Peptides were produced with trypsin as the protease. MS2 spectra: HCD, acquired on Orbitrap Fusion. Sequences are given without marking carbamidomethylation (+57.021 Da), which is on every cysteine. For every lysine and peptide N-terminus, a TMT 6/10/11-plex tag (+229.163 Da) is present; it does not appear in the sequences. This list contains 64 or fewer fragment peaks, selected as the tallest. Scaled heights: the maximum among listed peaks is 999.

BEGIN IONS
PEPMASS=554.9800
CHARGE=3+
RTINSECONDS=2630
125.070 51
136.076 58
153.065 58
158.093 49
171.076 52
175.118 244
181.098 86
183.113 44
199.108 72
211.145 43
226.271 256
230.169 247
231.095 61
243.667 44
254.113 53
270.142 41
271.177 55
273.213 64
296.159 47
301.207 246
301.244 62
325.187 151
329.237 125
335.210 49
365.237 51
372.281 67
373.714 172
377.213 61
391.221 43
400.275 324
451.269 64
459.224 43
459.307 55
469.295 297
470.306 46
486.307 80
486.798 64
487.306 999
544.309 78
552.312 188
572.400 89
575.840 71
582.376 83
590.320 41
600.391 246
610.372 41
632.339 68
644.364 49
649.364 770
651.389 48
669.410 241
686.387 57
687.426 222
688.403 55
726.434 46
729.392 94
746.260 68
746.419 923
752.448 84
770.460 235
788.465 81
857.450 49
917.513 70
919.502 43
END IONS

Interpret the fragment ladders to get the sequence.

Taking the precursor at m/z 554.9800 with its charge of 3+, we get a neutral mass of 1661.918 Da.

y-ion ladder, read starting at the C-terminus, from H2O plus a proton (19.018):
y1 175.118: +156.100 = R
y3 451.269: +276.151 = a gap (could be L/I + Y, in either order)
y4 552.312: +101.043 = T
y5 649.364: +97.052 = P
y6 746.419: +97.055 = P
Gap from the last y ion to MH+: 916.51 = unidentified residues

b ions: N-terminus first, starting mass one proton (1.007):
b1 301.207: +300.200 = A with the terminal +229.16
b2 400.275: +99.068 = V
b3 487.306: +87.031 = S
b4 600.391: +113.085 = L/I
b5 687.426: +87.035 = S
b6 788.465: +101.039 = T
b7 917.513: +129.048 = E

These singly charged ions give only part of the sequence: AVSLSTEPPT[gap 276.151]R. Each L may be isoleucine.

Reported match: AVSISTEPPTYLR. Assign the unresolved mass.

YL accounts for the 276.151 gap (calc. 276.147).
Calculated mass 1661.919 Da; observed 1661.918 Da.

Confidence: high, 99%
Identified fragments:
487.306  b3
746.419  y6
649.364  y5
400.275  b2
469.295  b3-H2O
230.169  intact tag
600.391  b4
301.207  b1
175.118  y1
669.410  b5-H2O
770.460  b6-H2O
687.426  b5
552.312  y4
373.714  y6²⁺
325.187  y5²⁺
729.392  y6-NH3
572.400  a4
181.098  int. PT-H2O
582.376  b4-H2O
788.465  b6
199.108  int. PT
917.513  b7
632.339  y11²⁺
372.281  a2
273.213  a1
451.269  y3
136.076  imm Y
271.177  y2-NH3
459.307  a3
857.450  y7-H2O
158.093  y1-NH3
296.159  int. PPT
459.224  int. PPTY